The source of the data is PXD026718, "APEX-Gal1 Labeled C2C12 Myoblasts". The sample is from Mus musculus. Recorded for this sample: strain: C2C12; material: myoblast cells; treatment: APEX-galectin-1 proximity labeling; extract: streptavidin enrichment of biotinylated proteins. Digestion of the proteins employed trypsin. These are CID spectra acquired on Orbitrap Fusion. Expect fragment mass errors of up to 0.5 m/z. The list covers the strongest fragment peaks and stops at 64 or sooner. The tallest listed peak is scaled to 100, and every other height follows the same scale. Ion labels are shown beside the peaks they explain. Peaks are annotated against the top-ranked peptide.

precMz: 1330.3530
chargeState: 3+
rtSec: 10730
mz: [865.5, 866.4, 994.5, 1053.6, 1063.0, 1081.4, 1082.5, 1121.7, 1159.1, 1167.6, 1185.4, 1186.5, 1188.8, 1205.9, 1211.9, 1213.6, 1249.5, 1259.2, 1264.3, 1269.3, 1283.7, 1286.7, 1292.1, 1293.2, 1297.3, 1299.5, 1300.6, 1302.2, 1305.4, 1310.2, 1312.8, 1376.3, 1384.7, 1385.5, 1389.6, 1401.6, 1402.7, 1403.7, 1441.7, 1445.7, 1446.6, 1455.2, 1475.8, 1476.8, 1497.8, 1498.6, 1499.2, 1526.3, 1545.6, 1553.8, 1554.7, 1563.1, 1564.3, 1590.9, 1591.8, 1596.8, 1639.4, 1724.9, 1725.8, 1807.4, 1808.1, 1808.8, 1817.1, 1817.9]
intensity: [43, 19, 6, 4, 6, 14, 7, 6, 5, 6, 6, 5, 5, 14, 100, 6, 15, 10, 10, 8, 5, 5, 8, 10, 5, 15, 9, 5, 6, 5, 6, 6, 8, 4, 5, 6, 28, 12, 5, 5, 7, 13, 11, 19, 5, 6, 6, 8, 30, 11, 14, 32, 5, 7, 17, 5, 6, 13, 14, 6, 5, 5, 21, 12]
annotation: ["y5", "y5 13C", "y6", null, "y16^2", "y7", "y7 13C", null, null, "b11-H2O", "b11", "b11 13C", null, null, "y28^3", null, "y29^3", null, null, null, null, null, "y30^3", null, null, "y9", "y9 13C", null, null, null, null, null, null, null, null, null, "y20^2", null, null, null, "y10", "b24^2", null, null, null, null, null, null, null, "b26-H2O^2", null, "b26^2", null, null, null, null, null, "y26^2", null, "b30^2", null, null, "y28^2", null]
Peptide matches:
  DQIPSPGLMVFPK(tmt)PQTALEYTFSMSEPQTYK(tmt)	0.90
PTMs: a TMT 6/10/11-plex tag on K13 and a TMT 6/10/11-plex tag on K31 | Chemical formula: C177[13C]8H284N38[15N]2O53S2 | Calculated mass: 3988.0408 Da | Error: -0.9 ppm | Bond coverage: 12 of 30 | Source protein: Sodium/potassium-transporting ATPase subunit beta-3 (Atp1b3, P97370) | Observed mass: 3988.037 Da | Order taken from the database: P4-S5, P6-F11, P12-Q15, T16-T21, S23-M24, P27-Y30